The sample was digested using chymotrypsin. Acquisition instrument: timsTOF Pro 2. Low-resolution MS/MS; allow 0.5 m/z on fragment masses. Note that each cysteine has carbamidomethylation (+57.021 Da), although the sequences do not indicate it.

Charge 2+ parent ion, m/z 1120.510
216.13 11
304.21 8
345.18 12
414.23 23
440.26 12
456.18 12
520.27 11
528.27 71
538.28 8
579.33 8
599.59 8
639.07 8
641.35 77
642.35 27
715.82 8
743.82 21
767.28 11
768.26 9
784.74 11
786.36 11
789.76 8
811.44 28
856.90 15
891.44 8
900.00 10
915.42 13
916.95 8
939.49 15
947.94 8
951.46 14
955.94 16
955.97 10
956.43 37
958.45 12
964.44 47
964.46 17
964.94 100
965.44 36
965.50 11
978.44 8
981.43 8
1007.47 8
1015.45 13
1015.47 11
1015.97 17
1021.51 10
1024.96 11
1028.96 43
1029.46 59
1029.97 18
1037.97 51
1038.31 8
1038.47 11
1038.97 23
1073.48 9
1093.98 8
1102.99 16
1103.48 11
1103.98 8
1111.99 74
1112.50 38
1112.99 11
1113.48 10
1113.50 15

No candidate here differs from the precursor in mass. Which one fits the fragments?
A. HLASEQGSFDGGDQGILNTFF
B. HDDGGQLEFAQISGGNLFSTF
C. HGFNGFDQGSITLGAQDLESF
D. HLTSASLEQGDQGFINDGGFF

A - HLASEQGSFDGGDQGILNTFF. b and y ions that find a matching peak: 11 for A, 2 for B, 2 for C and 3 for D.

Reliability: almost certain, 99%
Fragment assignments:
- b3-H2O+, 304.21
- y3+, 414.23
- b5-H2O+, 520.27
- y4+, 528.27
- b5+, 538.28
- y5+, 641.35
- y5+ M+1, 642.35
- y7+, 811.44
- y8+ or b9-H2O+, 939.49
- b19++, 964.94
- b20++, 1037.97
- precursor-H2O++, 1111.99